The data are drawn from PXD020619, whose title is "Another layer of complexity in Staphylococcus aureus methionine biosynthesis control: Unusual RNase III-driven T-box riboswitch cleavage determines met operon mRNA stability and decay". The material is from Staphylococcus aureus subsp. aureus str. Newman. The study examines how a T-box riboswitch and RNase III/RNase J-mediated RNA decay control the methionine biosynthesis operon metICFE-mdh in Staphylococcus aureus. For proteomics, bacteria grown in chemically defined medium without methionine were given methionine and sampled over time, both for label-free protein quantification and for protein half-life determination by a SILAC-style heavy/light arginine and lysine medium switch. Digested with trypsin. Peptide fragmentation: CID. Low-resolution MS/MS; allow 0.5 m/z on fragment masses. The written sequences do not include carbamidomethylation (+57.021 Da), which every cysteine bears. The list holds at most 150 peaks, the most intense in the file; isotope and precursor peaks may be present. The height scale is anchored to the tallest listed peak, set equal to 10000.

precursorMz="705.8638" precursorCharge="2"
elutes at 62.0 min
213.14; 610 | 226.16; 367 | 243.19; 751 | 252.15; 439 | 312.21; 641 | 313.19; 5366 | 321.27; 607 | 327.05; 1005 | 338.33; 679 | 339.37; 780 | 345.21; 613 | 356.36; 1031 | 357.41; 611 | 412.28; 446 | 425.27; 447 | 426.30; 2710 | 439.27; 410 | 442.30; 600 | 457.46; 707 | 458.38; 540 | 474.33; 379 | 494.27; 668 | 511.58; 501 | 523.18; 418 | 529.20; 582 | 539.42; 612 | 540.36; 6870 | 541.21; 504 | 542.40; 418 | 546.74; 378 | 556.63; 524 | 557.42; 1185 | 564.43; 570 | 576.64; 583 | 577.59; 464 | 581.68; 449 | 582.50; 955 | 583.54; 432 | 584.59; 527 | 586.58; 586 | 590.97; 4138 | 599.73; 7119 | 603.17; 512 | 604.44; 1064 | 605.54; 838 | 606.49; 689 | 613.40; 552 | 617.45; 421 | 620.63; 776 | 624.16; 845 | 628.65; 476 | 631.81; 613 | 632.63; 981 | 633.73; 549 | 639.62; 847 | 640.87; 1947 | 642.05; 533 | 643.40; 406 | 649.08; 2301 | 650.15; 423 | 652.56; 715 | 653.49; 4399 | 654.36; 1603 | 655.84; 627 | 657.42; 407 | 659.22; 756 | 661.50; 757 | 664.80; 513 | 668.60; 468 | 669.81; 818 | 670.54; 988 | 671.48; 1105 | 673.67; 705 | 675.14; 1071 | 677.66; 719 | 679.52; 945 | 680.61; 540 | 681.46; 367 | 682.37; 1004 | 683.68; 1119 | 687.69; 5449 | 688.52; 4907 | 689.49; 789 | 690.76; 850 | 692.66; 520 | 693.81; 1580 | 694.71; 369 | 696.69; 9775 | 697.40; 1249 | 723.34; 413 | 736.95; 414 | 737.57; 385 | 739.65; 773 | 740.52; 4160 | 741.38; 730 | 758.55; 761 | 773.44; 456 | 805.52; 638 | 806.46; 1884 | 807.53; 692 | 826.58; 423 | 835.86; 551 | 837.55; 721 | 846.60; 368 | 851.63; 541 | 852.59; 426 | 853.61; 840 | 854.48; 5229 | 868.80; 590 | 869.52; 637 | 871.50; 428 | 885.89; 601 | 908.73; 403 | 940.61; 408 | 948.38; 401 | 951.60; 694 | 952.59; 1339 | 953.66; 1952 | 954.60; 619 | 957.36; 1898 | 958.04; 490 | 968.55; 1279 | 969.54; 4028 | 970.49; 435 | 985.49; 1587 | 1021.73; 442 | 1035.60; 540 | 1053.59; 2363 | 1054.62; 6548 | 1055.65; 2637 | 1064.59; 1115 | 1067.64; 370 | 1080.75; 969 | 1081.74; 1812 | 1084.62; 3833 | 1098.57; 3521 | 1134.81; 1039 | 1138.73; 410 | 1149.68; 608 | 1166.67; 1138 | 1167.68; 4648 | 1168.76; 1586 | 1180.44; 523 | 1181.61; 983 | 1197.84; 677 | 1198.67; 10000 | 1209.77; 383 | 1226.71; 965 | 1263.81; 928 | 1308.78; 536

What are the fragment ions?
- 213.14: b2
- 313.19: y3
- 425.27: b4-17
- 426.30: y4
- 442.30: b4
- 540.36: y5
- 541.21: y5 M+1
- 557.42: b5
- 599.73: y11(2+)
- 653.49: y6
- 671.48: b6
- 696.69: parent-18(2+)
- 740.52: y7
- 854.48: y8
- 871.50: b8
- 951.60: y9-18
- 968.55: b9-17
- 969.54: y9
- 970.49: y9 M+1
- 985.49: b9
- 1084.62: y10
- 1098.57: b10
- 1181.61: y11-17
- 1198.67: y11
- 1226.71: b12

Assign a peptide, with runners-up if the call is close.
IVNDDNSLNIGAR(+10) (confidence 99%)

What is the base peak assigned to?
That peak, m/z 1198.67, is y11: the last 11 residues (NDDNSLNIGAR), charge 1+.

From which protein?
Probable dual-specificity RNA methyltransferase RlmN (rlmN, A6QGB8), residues 192 to 204.